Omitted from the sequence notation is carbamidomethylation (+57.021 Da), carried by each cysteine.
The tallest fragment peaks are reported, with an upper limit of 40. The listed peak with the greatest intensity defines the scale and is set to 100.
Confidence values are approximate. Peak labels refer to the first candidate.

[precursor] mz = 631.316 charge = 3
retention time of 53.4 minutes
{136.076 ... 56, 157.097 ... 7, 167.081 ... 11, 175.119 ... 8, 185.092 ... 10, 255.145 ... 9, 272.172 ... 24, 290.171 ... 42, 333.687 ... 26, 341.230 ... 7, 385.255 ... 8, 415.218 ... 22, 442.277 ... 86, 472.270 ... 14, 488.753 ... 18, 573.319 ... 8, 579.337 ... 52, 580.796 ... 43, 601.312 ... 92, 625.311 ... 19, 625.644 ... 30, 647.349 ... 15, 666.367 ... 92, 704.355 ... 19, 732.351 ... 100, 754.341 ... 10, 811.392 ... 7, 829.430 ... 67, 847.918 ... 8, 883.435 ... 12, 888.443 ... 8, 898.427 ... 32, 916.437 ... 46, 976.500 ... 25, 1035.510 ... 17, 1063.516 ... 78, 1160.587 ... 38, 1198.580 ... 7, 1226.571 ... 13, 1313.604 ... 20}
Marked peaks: 175.12 [y1] | 272.17 [y2] | 385.26 [y3] | 442.28 [y4] | 579.34 [y5] | 290.17 [y5^2] | 666.37 [y6] | 333.69 [y6^2] | 829.43 [y7] | 415.22 [y7^2] | 976.50 [y8] | 488.75 [y8^2] | 1160.59 [y10] | 580.80 [y10^2] | 341.23 [b3] | 472.27 [b4] | 601.31 [b5] | 732.35 [b6] | 916.44 [b8] | 1226.57 [b10] | 1313.60 [b11] | 754.34 [b13^2] | 255.15 [y2-17] | 811.39 [b7-18] | 898.43 [b8-18] | 573.32 [a5] | 704.36 [a6] | 888.44 [a8] | 1198.58 [a10] | 625.31 [parent-18^3] | 625.64 [parent-17^3] | 157.10 [int(PS-28)] | 167.08 [int(PS-18)] | 185.09 [int(PS)] | 136.08 [Y immonium]
Call: RAIMEMPSFYSHGLPR
Estimated confidence: high, 99%
Molecular formula: C84H130N24O22S2
Protein: Double-stranded RNA-specific adenosine deaminase (ADAR, P55265)
Protein positions: 474-489
Observed mass: 1890.926 Da
Cleavage: one end was not made by the enzyme
Order taken from the database: R1-I3, P7-S8

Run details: Derived from Homo sapiens. Experimental condition: strain: HEK-293T; material: cells. Digestion was done with trypsin. Fragment spectra were generated by HCD and measured on Q Exactive.